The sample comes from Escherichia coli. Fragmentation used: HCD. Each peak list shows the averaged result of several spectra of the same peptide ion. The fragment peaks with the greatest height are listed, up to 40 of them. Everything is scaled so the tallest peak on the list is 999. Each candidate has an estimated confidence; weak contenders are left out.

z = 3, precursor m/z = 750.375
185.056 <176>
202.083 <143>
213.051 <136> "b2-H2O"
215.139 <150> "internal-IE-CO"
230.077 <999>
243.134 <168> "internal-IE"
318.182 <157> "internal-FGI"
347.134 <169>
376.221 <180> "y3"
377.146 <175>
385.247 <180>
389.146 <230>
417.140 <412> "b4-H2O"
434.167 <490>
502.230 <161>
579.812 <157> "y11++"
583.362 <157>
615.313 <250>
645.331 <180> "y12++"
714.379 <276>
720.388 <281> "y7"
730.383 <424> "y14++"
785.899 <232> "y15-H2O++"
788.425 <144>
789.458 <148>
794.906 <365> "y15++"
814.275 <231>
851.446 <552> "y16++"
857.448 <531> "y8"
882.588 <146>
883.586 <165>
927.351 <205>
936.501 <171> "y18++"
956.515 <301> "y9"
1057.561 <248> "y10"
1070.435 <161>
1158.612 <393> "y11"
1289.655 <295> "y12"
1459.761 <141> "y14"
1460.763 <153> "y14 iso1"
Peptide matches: {"DN[Deamidated]FGIIEGLMTTVHATTATQK": "99%"}
Modified residues: deamidation on N2; Molecular formula: C97H157N25O34S; Matched intensity: 55%; Protein: Glyceraldehyde-3-phosphate dehydrogenase A (gapA, P0A9B2); Organism: Escherichia coli; Stretches of unproven order: D1-F3, G4-I5, G8-L9, A15-A18, T19-K21